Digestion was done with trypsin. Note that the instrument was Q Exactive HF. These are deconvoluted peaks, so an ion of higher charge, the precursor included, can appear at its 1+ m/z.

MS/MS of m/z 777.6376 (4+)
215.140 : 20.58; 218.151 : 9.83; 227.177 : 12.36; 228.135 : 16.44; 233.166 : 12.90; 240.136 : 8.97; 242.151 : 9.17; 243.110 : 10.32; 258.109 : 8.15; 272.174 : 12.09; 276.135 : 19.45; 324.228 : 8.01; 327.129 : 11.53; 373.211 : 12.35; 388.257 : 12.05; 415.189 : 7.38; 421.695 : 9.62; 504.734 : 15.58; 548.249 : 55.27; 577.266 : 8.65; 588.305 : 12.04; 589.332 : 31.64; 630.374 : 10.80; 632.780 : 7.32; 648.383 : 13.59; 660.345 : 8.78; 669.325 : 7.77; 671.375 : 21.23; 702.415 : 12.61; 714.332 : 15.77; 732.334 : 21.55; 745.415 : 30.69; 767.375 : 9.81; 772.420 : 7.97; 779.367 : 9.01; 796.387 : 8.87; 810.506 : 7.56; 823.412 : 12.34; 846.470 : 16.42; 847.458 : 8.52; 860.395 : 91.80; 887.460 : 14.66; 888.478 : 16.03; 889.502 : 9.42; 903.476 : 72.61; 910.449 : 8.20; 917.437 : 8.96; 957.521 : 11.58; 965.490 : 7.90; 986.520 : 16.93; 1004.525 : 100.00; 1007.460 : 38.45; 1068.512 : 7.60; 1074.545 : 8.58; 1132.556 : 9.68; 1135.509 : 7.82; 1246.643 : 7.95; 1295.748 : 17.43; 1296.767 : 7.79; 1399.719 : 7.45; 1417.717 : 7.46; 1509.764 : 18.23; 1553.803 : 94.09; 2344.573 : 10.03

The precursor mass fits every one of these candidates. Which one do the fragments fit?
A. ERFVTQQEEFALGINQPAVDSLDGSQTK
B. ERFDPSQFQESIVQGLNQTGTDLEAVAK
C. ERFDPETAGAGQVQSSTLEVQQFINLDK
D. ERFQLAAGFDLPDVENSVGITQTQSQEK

The answer is B, ERFDPSQFQESIVQGLNQTGTDLEAVAK. Matched fragment ions of the b and y series: 0 for A, 15 for B, 1 for C and 0 for D.

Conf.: very strong, 99%
Assigned peaks: y2 at 218.151, int VQ at 228.135, int AVA at 242.151, int NQ at 243.110, int QE at 258.109, int QF at 276.135, y7^2+ at 373.211, y4 at 388.257, b7-H2O^2+ at 421.695, b4 at 548.249, y6 at 630.374, b10^2+ at 632.780, b6-H2O at 714.332, b6 at 732.334, y7 at 745.415, y8 at 846.470, b7 at 860.395, y9 at 903.476, y10-H2O at 986.520, y10 at 1004.525, b8 at 1007.460, b9 at 1135.509, y12 at 1246.643, y14-NH3 at 1399.719